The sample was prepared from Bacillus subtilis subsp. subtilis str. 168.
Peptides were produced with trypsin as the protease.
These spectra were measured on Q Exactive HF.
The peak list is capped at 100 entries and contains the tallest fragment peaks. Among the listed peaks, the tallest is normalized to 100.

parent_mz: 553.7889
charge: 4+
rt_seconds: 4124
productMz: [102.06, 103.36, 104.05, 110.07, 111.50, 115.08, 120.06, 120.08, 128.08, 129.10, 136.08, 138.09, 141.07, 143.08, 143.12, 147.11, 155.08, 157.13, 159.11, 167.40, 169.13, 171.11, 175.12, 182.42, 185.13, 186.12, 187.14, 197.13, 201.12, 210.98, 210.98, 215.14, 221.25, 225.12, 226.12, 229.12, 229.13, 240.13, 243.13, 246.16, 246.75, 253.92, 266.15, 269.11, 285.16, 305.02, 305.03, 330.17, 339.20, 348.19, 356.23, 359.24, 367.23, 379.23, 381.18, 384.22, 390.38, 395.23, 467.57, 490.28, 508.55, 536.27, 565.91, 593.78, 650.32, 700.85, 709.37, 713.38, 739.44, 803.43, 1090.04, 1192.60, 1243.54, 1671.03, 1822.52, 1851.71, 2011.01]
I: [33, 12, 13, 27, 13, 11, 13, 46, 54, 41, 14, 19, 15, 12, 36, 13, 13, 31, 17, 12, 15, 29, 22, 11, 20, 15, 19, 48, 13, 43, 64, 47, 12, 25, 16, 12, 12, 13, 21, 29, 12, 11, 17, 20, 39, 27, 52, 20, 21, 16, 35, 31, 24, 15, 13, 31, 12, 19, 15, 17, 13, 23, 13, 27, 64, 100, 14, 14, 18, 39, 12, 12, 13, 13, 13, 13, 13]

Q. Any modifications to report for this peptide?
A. Yes, it has oxidation on M18.

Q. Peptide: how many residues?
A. The peptide is 20 residues long.

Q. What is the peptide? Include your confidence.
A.
1. LGNVLESVTLDMHPEVAM(+15.99)IK - almost certain

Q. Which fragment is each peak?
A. 147.11 y1; 803.43 y7; 536.27 y9^2; 593.78 y10^2; 650.32 y11^2; 700.85 y12^2; 467.57 y12^3; 171.11 b2; 285.16 b3; 384.22 b4; 713.38 b7; 129.10 y1-H2O; 739.44 y7-CH4SO; 143.12 a2; 356.23 a4; 330.17 internal-LES; 102.06 imm(E); 104.05 imm(M); 110.07 imm(H)